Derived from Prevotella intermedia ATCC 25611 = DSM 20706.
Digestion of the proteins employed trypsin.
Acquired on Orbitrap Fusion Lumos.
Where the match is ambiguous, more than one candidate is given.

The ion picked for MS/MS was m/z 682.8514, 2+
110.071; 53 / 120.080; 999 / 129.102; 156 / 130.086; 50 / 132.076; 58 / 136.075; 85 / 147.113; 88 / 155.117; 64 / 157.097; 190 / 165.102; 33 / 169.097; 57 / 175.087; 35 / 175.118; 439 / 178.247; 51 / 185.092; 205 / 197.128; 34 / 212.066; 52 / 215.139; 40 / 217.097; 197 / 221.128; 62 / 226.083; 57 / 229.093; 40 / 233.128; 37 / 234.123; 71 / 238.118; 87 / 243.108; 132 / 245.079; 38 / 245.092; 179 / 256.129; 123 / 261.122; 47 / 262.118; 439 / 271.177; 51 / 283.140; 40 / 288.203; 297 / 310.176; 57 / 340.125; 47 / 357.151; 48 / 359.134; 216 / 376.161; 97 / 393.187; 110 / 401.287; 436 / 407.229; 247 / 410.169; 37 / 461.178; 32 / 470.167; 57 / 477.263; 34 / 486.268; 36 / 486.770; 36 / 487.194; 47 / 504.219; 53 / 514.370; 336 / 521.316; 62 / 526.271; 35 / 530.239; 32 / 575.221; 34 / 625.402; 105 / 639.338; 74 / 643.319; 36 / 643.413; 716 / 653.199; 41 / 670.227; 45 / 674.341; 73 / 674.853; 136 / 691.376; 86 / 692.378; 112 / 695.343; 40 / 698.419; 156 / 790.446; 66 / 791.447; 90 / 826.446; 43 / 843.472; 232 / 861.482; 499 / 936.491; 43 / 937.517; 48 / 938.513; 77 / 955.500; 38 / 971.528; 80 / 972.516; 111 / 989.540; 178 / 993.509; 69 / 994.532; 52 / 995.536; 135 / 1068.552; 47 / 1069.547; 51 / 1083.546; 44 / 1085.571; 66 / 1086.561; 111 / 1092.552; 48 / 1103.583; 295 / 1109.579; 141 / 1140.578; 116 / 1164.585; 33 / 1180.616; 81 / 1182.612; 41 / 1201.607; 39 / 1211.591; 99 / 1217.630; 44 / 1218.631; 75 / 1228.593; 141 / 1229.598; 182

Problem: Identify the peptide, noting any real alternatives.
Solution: FNNQW[Dioxidation]EIIIR (highly likely, 90%)

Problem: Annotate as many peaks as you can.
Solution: 175.118 is y1, 288.203 is y2, 401.287 is y3, 514.370 is y4, 643.413 is y5, 861.482 is y6, 989.540 is y7, 1103.583 is y8, 1217.630 is y9, 262.118 is b2, 376.161 is b3, 504.219 is b4, 271.177 is y2-NH3, 625.402 is y5-H2O, 843.472 is y6-H2O, 971.528 is y7-H2O, 972.516 is y7-NH3, 486.268 is y7-H2O 2+, 1085.571 is y8-H2O, 1086.561 is y8-NH3, 245.092 is b2-NH3, 359.134 is b3-NH3, 487.194 is b4-NH3, 234.123 is a2, 674.341 is parent-NH3 2+, 229.093 is int(NN), 243.108 is int(NQ), 357.151 is int(NNQ), 461.178 is int(NQW[Dioxidation]), 575.221 is int(NNQW[Dioxidation]), 120.080 is immonium F, 486.770 is y7-H2O 2+ isotope